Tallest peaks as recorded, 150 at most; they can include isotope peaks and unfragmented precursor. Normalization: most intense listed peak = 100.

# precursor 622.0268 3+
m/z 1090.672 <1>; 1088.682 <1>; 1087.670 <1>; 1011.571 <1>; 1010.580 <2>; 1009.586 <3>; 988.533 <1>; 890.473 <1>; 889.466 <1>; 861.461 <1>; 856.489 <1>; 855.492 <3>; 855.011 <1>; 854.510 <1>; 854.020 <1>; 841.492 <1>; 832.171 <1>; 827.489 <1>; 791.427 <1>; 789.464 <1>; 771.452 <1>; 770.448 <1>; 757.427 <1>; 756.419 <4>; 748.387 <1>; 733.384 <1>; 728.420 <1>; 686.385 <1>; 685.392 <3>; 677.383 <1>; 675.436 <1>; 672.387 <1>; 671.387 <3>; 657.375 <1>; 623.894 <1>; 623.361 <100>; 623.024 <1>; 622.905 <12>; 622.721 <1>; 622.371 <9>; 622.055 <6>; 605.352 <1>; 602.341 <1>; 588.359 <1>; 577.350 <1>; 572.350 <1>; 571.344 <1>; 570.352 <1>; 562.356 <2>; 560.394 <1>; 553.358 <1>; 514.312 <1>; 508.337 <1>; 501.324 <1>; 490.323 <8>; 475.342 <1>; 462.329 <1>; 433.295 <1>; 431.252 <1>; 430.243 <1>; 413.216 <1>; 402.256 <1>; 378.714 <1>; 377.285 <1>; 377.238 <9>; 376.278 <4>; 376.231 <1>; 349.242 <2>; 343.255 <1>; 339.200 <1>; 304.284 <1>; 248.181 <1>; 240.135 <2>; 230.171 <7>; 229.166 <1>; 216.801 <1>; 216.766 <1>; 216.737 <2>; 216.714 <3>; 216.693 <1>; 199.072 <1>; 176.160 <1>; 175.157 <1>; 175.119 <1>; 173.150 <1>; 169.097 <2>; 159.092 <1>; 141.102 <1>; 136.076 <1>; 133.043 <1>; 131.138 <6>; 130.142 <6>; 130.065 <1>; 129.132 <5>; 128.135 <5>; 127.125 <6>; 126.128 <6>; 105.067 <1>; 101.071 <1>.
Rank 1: [+229.1629]-VNAGNAVPAAVGAIPASR (prob. 0.99)
Mods: a TMT 6/10/11-plex tag on the N-terminus; Molecular formula: C78[13C]4H139N24[15N]O24; Calculated monoisotopic mass: 1863.0529 Da; Share of listed intensity explained: 25%; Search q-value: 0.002; Precursor neutral mass: 1863.059 Da
Assignments:
y1	175.119
y4	430.243
y7	671.387
y8	770.448
y9	841.492
y11	1009.586
b3	514.312
b4	571.344
b5	685.392
b6	756.419
b7	855.492
y4-NH3	413.216
internal-PAA	240.135
cleaved tag	230.171
reporter	126.128
reporter	127.125
reporter	128.135
reporter	129.132
reporter	130.142
reporter	131.138
b4 M+1	572.350
y7 M+1	672.387
b6 M+1	757.427
b7 M+1	856.489
Probably mixed in: [+229.1629]-TAVSC[+57.0215]LSQNDWK[+229.1629]/3 at m/z 623.00, with y1 376.278, b2 402.256, b3 501.324, y2 562.356, b4 588.359, y3 677.383, b5 748.387, y4 791.427

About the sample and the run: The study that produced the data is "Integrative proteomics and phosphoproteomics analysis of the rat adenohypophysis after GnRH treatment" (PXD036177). The sample was taken from Rattus norvegicus. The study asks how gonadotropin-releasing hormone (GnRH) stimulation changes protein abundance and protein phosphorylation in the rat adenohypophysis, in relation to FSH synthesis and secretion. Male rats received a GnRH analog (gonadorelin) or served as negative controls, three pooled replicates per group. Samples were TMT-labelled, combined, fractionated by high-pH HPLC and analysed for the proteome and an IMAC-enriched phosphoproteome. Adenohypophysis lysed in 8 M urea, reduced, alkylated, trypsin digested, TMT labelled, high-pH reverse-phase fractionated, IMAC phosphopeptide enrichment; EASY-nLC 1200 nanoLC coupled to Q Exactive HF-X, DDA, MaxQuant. Conditions of this sample: material: adenohypophysis; multiplexed conditions: negative control and GnRH (gonadorelin) treated. Protease used: trypsin. Peptide fragmentation: HCD.